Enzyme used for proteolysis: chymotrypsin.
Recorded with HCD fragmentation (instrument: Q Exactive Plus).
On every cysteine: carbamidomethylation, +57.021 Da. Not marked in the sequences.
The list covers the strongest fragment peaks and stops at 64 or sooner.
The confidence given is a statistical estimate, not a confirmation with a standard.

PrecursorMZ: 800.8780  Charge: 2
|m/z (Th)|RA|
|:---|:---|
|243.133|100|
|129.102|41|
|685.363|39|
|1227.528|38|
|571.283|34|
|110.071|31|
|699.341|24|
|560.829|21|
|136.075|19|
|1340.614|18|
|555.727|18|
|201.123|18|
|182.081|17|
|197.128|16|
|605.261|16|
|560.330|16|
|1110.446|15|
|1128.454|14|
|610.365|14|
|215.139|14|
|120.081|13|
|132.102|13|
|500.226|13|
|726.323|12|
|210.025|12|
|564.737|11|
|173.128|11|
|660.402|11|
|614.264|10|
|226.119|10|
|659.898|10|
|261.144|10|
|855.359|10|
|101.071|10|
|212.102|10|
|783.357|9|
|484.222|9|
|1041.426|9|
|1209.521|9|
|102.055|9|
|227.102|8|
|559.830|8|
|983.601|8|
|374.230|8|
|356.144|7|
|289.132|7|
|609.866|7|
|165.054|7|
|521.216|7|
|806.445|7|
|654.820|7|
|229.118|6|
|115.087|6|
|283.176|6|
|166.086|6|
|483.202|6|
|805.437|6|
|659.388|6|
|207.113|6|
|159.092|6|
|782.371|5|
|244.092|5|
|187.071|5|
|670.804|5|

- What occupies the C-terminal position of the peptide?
  It is leucine or isoleucine (L/I).

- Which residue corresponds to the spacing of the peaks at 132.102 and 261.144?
  The distance between the peaks is 129.042, which fits the residue mass of glutamate (E), 129.043.

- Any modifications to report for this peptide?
  No modifications to list.

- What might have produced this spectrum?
  - KCPNPEEGESVLEL - very strong

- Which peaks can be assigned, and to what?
  - 243.133: y2-H2O
- 1227.528: b11
- 1340.614: b12
- 555.727: b10-H2O++
- 605.261: b11-H2O++
- 560.330: y5
- 1110.446: b10-H2O
- 1128.454: b10
- 132.102: y1
- 500.226: b4
- 726.323: b6
- 564.737: b10++
- 614.264: b11++
- 261.144: y2
- 855.359: b7
- 212.102: internal-PN
- 1041.426: b9
- 1209.521: b11-H2O
- 102.055: immonium E
- 227.102: internal-PE
- 374.230: y3
- 356.144: internal-PEE
- 289.132: b2
- 521.216: b9++
- 483.202: b4-NH3
- 187.071: internal-EG
- 670.804: b12++

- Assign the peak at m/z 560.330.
  m/z: 560.330 | Ion: y5 | Description: the last 5 residues (SVLEL), charge 1+

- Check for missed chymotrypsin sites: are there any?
  Yes, 1: after L12.

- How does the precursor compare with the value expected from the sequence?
  We calculate m/z 800.8798, so the error is -2.2 ppm.

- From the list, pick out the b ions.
  b2, b4, b6, b7, b9, b10, b11 and b12.